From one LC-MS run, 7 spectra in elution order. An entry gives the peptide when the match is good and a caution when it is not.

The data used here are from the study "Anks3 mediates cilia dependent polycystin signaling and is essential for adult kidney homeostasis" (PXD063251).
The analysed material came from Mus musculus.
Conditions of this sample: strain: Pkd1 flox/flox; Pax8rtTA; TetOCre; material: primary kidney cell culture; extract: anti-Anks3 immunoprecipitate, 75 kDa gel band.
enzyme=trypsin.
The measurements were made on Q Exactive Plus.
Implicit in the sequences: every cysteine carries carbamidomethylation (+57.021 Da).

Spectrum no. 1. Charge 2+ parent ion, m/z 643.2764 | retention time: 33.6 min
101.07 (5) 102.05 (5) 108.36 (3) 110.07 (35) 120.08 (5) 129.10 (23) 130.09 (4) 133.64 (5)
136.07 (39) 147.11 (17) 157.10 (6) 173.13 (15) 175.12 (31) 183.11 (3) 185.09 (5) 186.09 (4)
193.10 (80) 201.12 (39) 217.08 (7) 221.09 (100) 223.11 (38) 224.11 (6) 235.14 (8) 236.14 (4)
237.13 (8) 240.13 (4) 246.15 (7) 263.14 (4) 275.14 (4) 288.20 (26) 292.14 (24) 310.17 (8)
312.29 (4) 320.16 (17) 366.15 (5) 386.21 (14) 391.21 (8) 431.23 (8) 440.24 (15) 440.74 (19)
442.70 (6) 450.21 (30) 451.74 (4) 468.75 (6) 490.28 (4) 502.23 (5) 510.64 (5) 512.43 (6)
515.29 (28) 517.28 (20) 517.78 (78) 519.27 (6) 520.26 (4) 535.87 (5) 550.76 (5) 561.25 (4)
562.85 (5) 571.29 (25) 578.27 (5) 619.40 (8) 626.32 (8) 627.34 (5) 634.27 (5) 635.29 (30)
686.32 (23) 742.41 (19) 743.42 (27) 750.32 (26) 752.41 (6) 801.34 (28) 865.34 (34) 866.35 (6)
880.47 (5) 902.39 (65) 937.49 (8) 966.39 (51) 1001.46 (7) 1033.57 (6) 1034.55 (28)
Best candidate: GYVTDDGQGM(ox)GR(me) (low)
Measured neutral mass: 1284.538 Da
Peaks accounted for: 101.07 -> Q immonium, 136.07 -> Y immonium, 193.10 -> a2, 221.09 -> b2, 246.15 -> y2, 320.16 -> b3, 386.21 -> y4-CH4SO, 450.21 -> y4, 561.25 -> y5-NH3, 571.29 -> y6-CH4SO, 578.27 -> y5, 634.27 -> precursor-H2O++, 635.29 -> y6, 686.32 -> y7-CH4SO, 750.32 -> y7, 801.34 -> y8-CH4SO, 865.34 -> y8, 902.39 -> y9-CH4SO, 966.39 -> y9, 1001.46 -> y10-CH4SO

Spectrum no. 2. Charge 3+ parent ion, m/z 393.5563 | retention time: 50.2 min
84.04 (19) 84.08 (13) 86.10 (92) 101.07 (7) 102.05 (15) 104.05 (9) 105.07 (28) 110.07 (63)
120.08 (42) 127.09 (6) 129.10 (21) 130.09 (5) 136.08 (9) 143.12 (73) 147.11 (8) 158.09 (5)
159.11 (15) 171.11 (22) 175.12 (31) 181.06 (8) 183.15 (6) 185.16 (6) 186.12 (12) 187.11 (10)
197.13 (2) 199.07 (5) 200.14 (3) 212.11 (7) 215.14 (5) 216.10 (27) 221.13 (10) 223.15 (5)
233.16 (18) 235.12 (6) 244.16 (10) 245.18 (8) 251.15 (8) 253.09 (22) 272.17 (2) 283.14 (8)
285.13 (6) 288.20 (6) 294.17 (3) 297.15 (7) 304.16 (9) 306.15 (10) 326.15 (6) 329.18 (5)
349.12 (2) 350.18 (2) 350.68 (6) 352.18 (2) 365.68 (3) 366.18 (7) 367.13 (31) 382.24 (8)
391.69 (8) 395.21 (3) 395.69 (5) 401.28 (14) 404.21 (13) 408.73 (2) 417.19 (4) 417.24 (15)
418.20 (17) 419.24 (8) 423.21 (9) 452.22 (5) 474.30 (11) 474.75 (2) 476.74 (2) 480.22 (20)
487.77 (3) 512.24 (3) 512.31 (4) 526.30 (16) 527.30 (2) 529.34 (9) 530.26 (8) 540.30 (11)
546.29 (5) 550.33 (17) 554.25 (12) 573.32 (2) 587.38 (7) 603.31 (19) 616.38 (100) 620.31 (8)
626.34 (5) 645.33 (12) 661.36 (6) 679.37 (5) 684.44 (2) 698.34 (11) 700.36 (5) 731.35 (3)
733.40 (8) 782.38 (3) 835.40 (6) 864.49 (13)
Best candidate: VSQGKEPAHLL (fairly high)
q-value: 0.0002 | Measured neutral mass: 1177.647 Da | Order not fixed by the main ion series: G4-K5, P7-A8
Peaks accounted for: 84.04 -> E-H2O immonium, 84.08 -> K-NH3 immonium, 86.10 -> L/I immonium, 101.07 -> Q immonium, 102.05 -> E immonium, 110.07 -> H immonium, 159.11 -> a2, 187.11 -> b2, 245.18 -> y2, 297.15 -> b3-H2O, 306.15 -> internal-PAH, 382.24 -> y3, 419.24 -> internal-PAHL, 487.77 -> y9-H2O++, 540.30 -> y10++, 550.33 -> y5, 661.36 -> y6-H2O, 679.37 -> y6, 864.49 -> y8

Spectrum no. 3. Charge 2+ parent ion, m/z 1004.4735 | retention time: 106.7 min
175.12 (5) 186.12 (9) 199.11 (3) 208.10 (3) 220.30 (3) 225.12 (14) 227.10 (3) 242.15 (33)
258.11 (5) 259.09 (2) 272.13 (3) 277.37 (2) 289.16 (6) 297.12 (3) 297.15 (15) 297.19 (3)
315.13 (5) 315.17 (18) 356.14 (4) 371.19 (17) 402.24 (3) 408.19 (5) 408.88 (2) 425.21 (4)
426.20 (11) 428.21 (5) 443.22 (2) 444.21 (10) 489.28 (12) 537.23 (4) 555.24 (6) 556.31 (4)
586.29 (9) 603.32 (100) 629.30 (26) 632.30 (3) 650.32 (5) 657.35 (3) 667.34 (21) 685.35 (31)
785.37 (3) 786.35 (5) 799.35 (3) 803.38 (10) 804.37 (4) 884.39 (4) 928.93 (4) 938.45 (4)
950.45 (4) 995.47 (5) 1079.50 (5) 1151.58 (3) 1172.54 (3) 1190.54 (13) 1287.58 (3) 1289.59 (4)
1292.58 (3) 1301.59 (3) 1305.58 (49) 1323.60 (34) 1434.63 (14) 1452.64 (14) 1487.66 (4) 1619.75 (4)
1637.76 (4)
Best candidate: IQEGKEPEEFW(diox)NSLGGR (fairly high)
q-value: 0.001 | Measured neutral mass: 2006.932 Da | Order not fixed by the main ion series: I1-Q2, P7-W11
Peaks accounted for: 175.12 -> y1, 186.12 -> internal-GK, 199.11 -> internal-EP-CO, 225.12 -> b2-NH3, 227.10 -> internal-EP, 242.15 -> b2, 258.11 -> internal-QE, 272.13 -> y3-NH3, 289.16 -> y3, 297.15 -> internal-EGK-H2O, 315.13 -> internal-QEG, 315.17 -> internal-EGK, 356.14 -> internal-EPE, 371.19 -> b3, 402.24 -> y4, 428.21 -> b4, 443.22 -> internal-QEGK, 444.21 -> internal-EGKE, 489.28 -> y5, 556.31 -> b5, 586.29 -> y6-NH3, 603.32 -> y6, 657.35 -> a6, 667.34 -> b6-H2O, 685.35 -> b6, 803.38 -> y7-H2O, 804.37 -> y7-NH3, 950.45 -> y8-H2O, 995.47 -> precursor-H2O++, 1305.58 -> y11-H2O, 1323.60 -> y11, 1434.63 -> y12-H2O, 1452.64 -> y12, 1619.75 -> y14-H2O, 1637.76 -> y14

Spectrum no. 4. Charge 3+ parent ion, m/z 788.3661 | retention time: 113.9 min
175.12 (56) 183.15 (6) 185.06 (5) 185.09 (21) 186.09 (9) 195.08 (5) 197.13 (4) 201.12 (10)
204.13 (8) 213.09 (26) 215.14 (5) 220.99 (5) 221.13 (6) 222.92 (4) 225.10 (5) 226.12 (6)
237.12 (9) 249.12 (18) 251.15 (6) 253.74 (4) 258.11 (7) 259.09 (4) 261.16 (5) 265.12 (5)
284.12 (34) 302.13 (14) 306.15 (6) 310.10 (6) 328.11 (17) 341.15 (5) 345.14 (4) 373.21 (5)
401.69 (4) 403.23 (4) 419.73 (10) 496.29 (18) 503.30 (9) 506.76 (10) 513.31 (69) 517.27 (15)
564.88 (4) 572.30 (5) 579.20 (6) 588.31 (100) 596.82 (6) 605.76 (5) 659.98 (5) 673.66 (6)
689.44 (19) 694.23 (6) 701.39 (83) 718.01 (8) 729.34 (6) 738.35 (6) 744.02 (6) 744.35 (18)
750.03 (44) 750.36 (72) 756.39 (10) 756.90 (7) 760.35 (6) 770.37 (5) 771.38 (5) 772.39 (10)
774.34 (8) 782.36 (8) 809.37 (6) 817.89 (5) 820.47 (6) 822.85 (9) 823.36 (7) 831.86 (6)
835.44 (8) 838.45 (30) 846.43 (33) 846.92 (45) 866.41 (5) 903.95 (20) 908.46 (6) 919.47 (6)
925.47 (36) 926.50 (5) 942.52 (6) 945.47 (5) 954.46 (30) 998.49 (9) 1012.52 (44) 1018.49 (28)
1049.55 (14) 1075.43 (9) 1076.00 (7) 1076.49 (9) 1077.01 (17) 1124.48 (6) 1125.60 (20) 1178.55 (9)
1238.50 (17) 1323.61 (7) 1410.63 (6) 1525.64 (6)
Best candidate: DPDQTDGPGLGYLSSHIANVER, carrying a sodium ion in place of a proton (+21.982 Da) at an undetermined site (fairly high)
Measured neutral mass: 2362.076 Da
Peaks accounted for: 175.12 -> y1, 185.09 -> a2, 186.09 -> internal-AN, 195.08 -> b2-H2O, 201.12 -> internal-LS, 213.09 -> b2, 225.10 -> internal-SH, 251.15 -> internal-HI, 310.10 -> b3-H2O, 328.11 -> b3, 341.15 -> internal-PDQ, 345.14 -> internal-DQT, 403.23 -> y3, 419.73 -> y7++, 506.76 -> y9++, 517.27 -> y4, 579.20 -> internal-PDQTD(na), 588.31 -> y5, 694.23 -> b6, 701.39 -> y6, 750.03 -> y21+++, 750.36 -> y21+++ isotope, 782.36 -> precursor-H2O+++, 822.85 -> b16-H2O++, 831.86 -> b16++, 835.44 -> y16++, 838.45 -> y7, 903.95 -> y17++, 908.46 -> y8-NH3, 925.47 -> y8, 945.47 -> y18-H2O++, 954.46 -> y18++, 1012.52 -> y9, 1018.49 -> y19++, 1075.43 -> b11, 1076.00 -> y20++, 1125.60 -> y10, 1238.50 -> b12, 1525.64 -> b15

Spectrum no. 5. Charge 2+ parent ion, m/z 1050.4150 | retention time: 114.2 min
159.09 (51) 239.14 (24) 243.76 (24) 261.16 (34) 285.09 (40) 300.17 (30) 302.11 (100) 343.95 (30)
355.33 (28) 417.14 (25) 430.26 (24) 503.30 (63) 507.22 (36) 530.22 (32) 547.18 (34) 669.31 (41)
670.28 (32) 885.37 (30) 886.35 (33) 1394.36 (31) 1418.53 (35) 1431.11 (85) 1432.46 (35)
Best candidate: WDFDTQEEYSEYMN(deam)NK (medium) / WDFDTQEEYSEYMNN(deam)K (very low)
The doubt is over which residue is modified.
Measured neutral mass: 2098.815 Da
Peaks accounted for (top candidate): 159.09 -> W immonium, 261.16 -> y2, 302.11 -> b2, 507.22 -> y4, 670.28 -> y5, 886.35 -> y7, 1418.53 -> y11-NH3

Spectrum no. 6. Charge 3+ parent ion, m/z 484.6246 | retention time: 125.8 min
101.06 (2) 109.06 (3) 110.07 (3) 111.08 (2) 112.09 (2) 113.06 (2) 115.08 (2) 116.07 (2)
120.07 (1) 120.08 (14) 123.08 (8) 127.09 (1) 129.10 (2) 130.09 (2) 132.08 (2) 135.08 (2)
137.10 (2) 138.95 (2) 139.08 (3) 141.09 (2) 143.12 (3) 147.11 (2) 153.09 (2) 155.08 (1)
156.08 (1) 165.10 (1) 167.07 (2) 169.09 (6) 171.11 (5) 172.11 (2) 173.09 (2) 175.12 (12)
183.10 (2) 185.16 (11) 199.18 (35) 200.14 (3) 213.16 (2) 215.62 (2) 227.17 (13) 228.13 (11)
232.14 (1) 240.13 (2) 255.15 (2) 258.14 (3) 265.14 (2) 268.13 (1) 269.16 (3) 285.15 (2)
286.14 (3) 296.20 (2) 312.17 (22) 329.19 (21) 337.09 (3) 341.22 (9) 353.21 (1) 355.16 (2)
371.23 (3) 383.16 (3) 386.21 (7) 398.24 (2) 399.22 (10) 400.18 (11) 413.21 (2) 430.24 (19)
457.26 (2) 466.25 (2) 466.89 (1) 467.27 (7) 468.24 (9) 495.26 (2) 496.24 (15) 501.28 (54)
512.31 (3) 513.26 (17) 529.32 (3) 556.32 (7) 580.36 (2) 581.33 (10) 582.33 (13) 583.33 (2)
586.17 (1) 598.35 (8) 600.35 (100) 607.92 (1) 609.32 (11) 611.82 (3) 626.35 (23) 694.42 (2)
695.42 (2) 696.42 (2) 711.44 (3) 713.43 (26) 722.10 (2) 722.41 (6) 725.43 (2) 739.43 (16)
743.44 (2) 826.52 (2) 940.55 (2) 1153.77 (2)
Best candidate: LLN(deam)GINIIVATPGR (fairly high)
Measured neutral mass: 1450.852 Da | Order not fixed by the main ion series: N3-G4
Peaks accounted for: 112.09 -> R-NH3 immonium, 127.09 -> internal-PG-CO, 143.12 -> internal-GI-CO, 155.08 -> internal-PG, 165.10 -> y3++, 171.11 -> internal-GI, 173.09 -> internal-AT, 175.12 -> y1, 185.16 -> internal-IV-CO, 199.18 -> a2, 200.14 -> internal-IN-CO, 213.16 -> internal-IV, 215.62 -> y4++, 227.17 -> b2, 228.13 -> internal-IN, 232.14 -> y2, 285.15 -> internal-GIN, 286.14 -> internal-LN(deam)G, 312.17 -> y3-NH3, 329.19 -> y3, 341.22 -> internal-INI, 371.23 -> a4, 399.22 -> b4, 400.18 -> internal-N(deam)GIN, 413.21 -> y4-NH3, 430.24 -> y4, 501.28 -> y5, 512.31 -> b5, 582.33 -> y6-H2O, 598.35 -> a6, 600.35 -> y6, 609.32 -> b6-NH3, 626.35 -> b6, 695.42 -> y7-H2O, 711.44 -> a7, 713.43 -> y7, 722.41 -> b7-NH3, 739.43 -> b7, 826.52 -> y8, 940.55 -> y9

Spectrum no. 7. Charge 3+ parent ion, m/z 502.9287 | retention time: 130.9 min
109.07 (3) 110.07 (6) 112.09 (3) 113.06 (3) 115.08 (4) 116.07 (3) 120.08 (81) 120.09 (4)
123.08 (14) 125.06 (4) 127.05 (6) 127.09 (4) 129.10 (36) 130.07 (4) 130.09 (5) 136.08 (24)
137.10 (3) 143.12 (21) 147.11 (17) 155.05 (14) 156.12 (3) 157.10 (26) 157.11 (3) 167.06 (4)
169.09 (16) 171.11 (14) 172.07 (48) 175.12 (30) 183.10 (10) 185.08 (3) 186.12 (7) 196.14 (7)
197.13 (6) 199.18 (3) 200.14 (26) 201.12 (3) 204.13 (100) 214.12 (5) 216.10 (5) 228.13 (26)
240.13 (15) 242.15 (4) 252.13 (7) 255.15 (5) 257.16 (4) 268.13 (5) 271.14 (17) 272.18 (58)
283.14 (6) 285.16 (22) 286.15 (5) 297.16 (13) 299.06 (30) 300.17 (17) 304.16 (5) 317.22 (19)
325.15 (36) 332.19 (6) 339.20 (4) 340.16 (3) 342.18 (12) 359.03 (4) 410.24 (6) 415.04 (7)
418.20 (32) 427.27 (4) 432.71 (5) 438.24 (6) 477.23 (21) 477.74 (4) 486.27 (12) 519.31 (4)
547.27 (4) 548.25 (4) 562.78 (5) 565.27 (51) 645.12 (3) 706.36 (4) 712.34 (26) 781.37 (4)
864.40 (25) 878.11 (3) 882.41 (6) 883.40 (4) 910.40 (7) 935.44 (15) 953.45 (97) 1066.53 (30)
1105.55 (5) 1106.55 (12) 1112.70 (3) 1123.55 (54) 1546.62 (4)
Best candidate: VGNLGLATS(-h2o)FFNER (medium) / VGNLGLAT(-h2o)SFFNER (very low)
The doubt is over which residue is modified.
Measured neutral mass: 1505.764 Da
Peaks accounted for (top candidate): 112.09 -> R-NH3 immonium, 120.08 -> F immonium, 129.10 -> a2, 143.12 -> internal-LG-CO, 157.10 -> b2, 157.11 -> y1-H2O, 171.11 -> internal-LG, 172.07 -> internal-GN, 175.12 -> y1, 200.14 -> internal-NL-CO, 228.13 -> internal-NL, 242.15 -> internal-GLA, 271.14 -> b3, 283.14 -> y4++, 285.16 -> internal-GNL, 286.15 -> y2-H2O, 304.16 -> y2, 342.18 -> internal-GNLG, 418.20 -> y3, 432.71 -> y7-H2O++, 477.23 -> y8++, 547.27 -> y4-H2O, 548.25 -> y4-NH3, 565.27 -> y4, 712.34 -> y5, 781.37 -> y6, 864.40 -> y7-H2O, 882.41 -> y7, 935.44 -> y8-H2O, 953.45 -> y8, 1066.53 -> y9, 1105.55 -> y10-H2O, 1123.55 -> y10